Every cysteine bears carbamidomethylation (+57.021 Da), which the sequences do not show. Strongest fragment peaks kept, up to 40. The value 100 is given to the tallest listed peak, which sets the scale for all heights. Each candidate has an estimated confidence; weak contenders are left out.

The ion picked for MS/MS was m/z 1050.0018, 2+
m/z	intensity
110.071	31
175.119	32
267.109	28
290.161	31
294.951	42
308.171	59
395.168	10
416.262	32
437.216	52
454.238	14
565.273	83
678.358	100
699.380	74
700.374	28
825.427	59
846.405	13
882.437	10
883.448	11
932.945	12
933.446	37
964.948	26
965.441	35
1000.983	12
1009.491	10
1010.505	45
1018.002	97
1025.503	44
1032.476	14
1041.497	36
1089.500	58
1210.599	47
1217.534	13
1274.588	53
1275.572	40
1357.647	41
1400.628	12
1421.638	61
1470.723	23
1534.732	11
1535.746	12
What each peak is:
- 175.119: y1
- 416.262: y4
- 699.380: y7
- 846.405: y8
- 1032.476: y10
- 1089.500: y11
- 1274.588: y13
- 1421.638: y14
- 1534.732: y15
- 964.948: y18²⁺
- 308.171: b3
- 437.216: b4
- 565.273: b5
- 678.358: b6
- 825.427: b7
- 882.437: b8
- 1010.505: b9
- 1400.628: b13
- 1025.503: y11-CH4SO
- 1357.647: y14-CH4SO
- 932.945: y18-CH4SO²⁺
- 290.161: b3-H2O
- 1018.002: prec-CH4SO²⁺
- 1041.497: prec-NH3²⁺
- 267.109: HE internal
- 395.168: HEQ internal
- 110.071: Imm-H
- 883.448: b8 13C
- 1535.746: y15 13C
Match: GLHEQIFGQGGEM[Oxidation]PGEAAVR (almost certain)
Modified residues: oxidation on M13
Formula: C89H139N27O30S
Calculated mass: 2097.9902 Da
Source protein: DNA polymerase subunit gamma-1 (POLG, P54098)
Residues: 82-101
Residues whose order the peaks leave open: G1-L2, G11-E12, P14-E16, A17-V19

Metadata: Derived from Homo sapiens. The proteins had been digested by trypsin. Method used for fragmentation: HCD.